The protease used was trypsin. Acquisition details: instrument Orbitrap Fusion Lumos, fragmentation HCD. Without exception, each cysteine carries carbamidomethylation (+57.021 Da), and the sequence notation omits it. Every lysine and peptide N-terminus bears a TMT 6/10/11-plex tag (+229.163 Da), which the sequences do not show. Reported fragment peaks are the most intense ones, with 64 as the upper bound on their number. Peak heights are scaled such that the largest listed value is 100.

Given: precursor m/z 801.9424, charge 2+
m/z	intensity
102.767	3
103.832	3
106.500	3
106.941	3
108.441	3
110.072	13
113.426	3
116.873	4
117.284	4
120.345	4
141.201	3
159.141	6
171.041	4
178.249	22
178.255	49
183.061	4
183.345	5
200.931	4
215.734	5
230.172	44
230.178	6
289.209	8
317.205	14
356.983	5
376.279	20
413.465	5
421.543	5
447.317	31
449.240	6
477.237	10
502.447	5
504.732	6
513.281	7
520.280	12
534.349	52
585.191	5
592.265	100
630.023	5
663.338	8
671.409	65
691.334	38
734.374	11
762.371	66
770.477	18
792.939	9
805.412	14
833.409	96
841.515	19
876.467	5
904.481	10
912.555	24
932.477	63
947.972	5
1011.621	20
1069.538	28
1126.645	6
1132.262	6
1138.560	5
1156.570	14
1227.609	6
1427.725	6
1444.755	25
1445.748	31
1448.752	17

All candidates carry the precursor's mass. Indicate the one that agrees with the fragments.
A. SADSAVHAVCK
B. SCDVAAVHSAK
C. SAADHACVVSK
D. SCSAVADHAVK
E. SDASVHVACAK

B. b and y ions matched in the spectrum: 4 for A, 19 for B, 3 for C, 7 for D and 5 for E.

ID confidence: very high
What each peak is:
376.28  y1
447.32  y2
534.35  y3
671.41  y4
770.48  y5
841.52  y6
912.56  y7
1011.62  y8
1126.65  y9
317.21  b1
477.24  b2
592.27  b3
691.33  b4
762.37  b5
833.41  b6
932.48  b7
1069.54  b8
1156.57  b9
1227.61  b10
1138.56  b9-H2O
289.21  a1
449.24  a2
663.34  a4
734.37  a5
805.41  a6
904.48  a7
792.94  prec-H2O++
110.07  Imm-H
230.17  tag ion